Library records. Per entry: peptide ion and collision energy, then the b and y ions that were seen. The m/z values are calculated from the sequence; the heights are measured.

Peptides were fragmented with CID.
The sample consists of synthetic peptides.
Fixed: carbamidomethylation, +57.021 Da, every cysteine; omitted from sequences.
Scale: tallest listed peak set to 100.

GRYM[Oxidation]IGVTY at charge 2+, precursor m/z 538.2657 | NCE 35
182.081	18	y1
214.130	1	b2
283.129	69	y2
319.160	1	b5++
347.671	1	b6++
377.193	1	b3
382.197	2	y3
397.205	4	b7++
439.219	19	y4
447.729	78	b8++
509.755	1	y8++
524.229	7	b4
552.303	6	y5
637.313	16	b5
694.334	5	b6
699.338	1	y6
793.403	100	b7
862.401	2	y7
894.450	38	b8

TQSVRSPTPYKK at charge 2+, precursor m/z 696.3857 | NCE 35
230.114	7	b2
275.208	7	y2
317.146	2	b3
330.177	1	b6++
378.704	1	b7++
429.227	1	b8++
438.271	3	y3
477.754	1	b9++
488.782	1	y8++
535.324	38	y4
538.317	2	y9++
559.285	6	b10++
572.315	15	b5
581.833	20	y10++
623.333	17	b11++
636.372	2	y5
645.862	4	y11++
659.347	12	b6
733.424	5	y6
756.400	3	b7
820.456	8	y7
857.448	100	b8
954.500	2	b9
976.557	6	y8
1075.626	4	y9
1117.564	75	b10
1162.658	14	y10
1245.659	36	b11

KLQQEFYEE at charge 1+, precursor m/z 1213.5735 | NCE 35
370.245	3	b3
440.166	4	y3
498.303	8	b4
587.235	1	y4
627.346	14	b5
716.277	1	y5
774.414	34	b6
844.336	5	y6
937.478	67	b7
972.395	5	y7
1066.520	100	b8
1085.479	6	y8

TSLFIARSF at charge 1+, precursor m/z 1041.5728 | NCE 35
302.171	1	b3
409.219	4	y3
449.239	16	b4
480.257	7	y4
562.324	7	b5
593.341	7	y5
633.361	7	b6
740.409	7	y6
789.462	100	b7
853.493	8	y7
876.494	46	b8
940.525	11	y8

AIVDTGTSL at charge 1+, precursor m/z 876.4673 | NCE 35
284.197	2	b3
320.182	1	y3
377.203	1	y4
399.224	4	b4
478.251	26	y5
500.271	28	b5
557.293	27	b6
593.278	36	y6
658.341	81	b7
692.346	36	y7
745.373	100	b8
805.430	1	y8

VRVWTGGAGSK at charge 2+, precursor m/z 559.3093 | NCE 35
210.116	1	y5++
234.145	21	y2
256.177	34	b2
291.166	39	y3
321.690	2	b5++
350.200	1	b6++
355.245	10	b3
362.203	12	y4
378.711	5	b7++
382.190	1	y8++
414.230	4	b8++
419.225	17	y5
442.741	7	b9++
476.246	56	y6
486.257	9	b10++
509.775	12	y10++
541.325	93	b4
577.294	37	y7
642.372	27	b5
699.394	20	b6
756.415	36	b7
763.373	40	y8
827.452	87	b8
862.442	86	y9
884.474	82	b9
971.506	100	b10
1018.543	1	y10

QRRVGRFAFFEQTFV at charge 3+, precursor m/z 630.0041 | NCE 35
221.138	7	b3++
265.155	13	y2
285.167	2	b2
299.183	2	b5++
366.202	2	y3
377.233	4	b6++
441.268	14	b3
450.767	2	b7++
486.286	2	b8++
494.261	5	y4
540.336	3	b4
559.820	5	b9++
597.358	100	b5
623.304	1	y5
633.354	2	b10++
646.327	1	y10++
697.876	41	b11++
724.372	1	y12++
753.459	38	b6
761.905	34	b12++
770.372	3	y6
802.423	5	y13++
812.429	14	b13++
880.473	1	y14++
885.963	35	b14++
900.527	1	b7
917.440	1	y7
971.565	1	b8
988.477	1	y8
1118.633	1	b9
1135.546	1	y9
1265.701	1	b10
1291.647	1	y10
1348.668	1	y11
1447.737	1	y12

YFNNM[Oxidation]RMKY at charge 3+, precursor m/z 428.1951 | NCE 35
182.081	20	y1
221.112	11	y3++
299.163	1	y4++
310.176	9	y2
311.139	13	b2
372.680	3	y5++
421.684	5	b6++
429.702	1	y6++
441.217	1	y3
486.723	100	y7++
487.205	31	b7++
539.225	2	b4
551.252	7	b8++
560.257	96	y8++
597.318	1	y4
686.260	1	b5
744.353	1	y5
972.439	1	y7
973.402	1	b7

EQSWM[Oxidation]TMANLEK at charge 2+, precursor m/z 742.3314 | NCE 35
258.108	15	b2
276.155	18	y2
345.140	3	b3
353.184	2	y6++
389.239	22	y3
477.225	2	y8++
503.282	65	y4
531.220	4	b4
570.265	20	y9++
574.320	96	y5
613.781	41	y10++
677.810	2	y11++
678.255	7	b5
705.360	47	y6
779.303	3	b6
806.408	100	y7
910.343	6	b7
953.443	91	y8
981.380	6	b8
1095.423	3	b9
1139.522	14	y9
1208.507	8	b10
1226.554	45	y10
1337.550	6	b11
1354.613	1	y11

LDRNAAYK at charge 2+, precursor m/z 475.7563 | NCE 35
147.113	12	y1
229.118	2	b2
310.176	27	y2
321.172	2	b6++
361.701	89	y6++
381.213	5	y3
385.219	6	b3
402.704	4	b7++
419.214	8	y7++
452.250	6	y4
499.262	4	b4
566.293	5	y5
570.299	9	b5
641.337	97	b6
722.394	4	y6
804.400	100	b7
837.421	1	y7

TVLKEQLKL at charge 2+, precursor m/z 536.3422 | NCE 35
201.123	35	b2
251.173	1	y4++
260.197	18	y2
314.207	9	b3
350.205	1	b6++
373.281	5	y3
379.742	6	y6++
436.284	100	y7++
442.302	4	b4
470.795	75	b8++
485.818	11	y8++
501.340	17	y4
571.345	11	b5
630.382	27	y5
699.404	10	b6
758.477	35	y6
812.488	71	b7
871.561	78	y7
940.583	8	b8
970.630	1	y8

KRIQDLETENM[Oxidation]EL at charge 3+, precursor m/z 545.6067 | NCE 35
261.145	2	y2
263.677	1	b4++
285.203	1	b2
321.190	1	b5++
377.732	1	b6++
398.287	1	b3
408.180	1	y3
442.253	3	b7++
492.777	4	b8++
522.223	1	y4
526.346	1	b4
557.299	4	b9++
614.320	9	b10++
641.373	1	b5
651.265	1	y5
687.838	35	b11++
752.313	100	y6
752.359	100	b12++
881.356	1	y7
883.500	1	b7
984.547	1	b8
994.440	1	y8
1109.467	1	y9
1113.590	1	b9
1227.633	1	b10

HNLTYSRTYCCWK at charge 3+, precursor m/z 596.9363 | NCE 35
183.100	2	b3++
233.624	1	b4++
247.115	1	y3++
252.109	12	b2
327.130	2	y4++
333.192	2	y2
365.193	3	b3
408.662	2	y5++
436.722	2	b7++
459.186	2	y6++
466.241	3	b4
487.246	3	b8++
493.223	5	y3
537.236	3	y7++
568.778	18	b9++
580.752	10	y8++
629.304	1	b5
653.253	4	y4
662.284	5	y9++
712.808	21	y10++
716.336	2	b6
728.808	16	b11++
769.350	65	y11++
816.317	4	y5
821.848	5	b12++
826.371	100	y12++
872.437	1	b7
917.364	1	y6
973.485	1	b8
1073.466	1	y7
1160.498	1	y8
1296.579	1	b10
1456.610	1	b11